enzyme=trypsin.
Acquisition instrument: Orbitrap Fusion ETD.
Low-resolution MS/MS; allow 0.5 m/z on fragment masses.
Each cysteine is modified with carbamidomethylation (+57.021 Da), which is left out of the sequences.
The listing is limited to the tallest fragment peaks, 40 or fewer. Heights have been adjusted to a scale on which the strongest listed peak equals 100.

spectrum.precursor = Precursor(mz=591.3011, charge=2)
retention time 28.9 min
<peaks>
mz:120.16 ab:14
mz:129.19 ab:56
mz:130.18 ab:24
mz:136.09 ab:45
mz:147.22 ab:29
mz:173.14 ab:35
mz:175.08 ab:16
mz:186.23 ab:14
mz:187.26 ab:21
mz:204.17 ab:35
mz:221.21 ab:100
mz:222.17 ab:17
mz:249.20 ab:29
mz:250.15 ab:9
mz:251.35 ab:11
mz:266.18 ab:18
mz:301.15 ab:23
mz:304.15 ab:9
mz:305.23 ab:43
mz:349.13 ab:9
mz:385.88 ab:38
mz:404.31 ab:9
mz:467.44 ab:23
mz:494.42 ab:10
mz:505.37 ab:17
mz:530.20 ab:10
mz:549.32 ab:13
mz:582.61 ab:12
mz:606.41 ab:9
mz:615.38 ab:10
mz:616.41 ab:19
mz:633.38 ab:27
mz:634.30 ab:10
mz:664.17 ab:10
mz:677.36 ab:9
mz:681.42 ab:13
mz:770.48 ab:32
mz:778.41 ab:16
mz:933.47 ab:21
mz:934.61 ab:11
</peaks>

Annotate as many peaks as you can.
m/z 120.16: imm F
m/z 129.19: y1-H2O
m/z 136.09: imm Y
m/z 147.22: y1
m/z 186.23: y2-H2O
m/z 187.26: y2-NH3
m/z 204.17: y2
m/z 221.21: a2
m/z 249.20: b2
m/z 305.23: y3
m/z 385.88: y7++
m/z 404.31: y4
m/z 467.44: y8++
m/z 505.37: y5
m/z 549.32: b4
m/z 582.61: prec-H2O++
m/z 615.38: y6-H2O
m/z 616.41: y6-NH3
m/z 633.38: y6
m/z 634.30: y6 13C
m/z 677.36: b5
m/z 770.48: y7
m/z 778.41: b6
m/z 933.47: y8
m/z 934.61: y8 13C

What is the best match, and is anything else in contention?
TFYHQTVTGK (99%)

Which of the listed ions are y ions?
y1, y2, y3, y4, y5, y6, y7 and y8.

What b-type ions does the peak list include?
b2, b4, b5 and b6.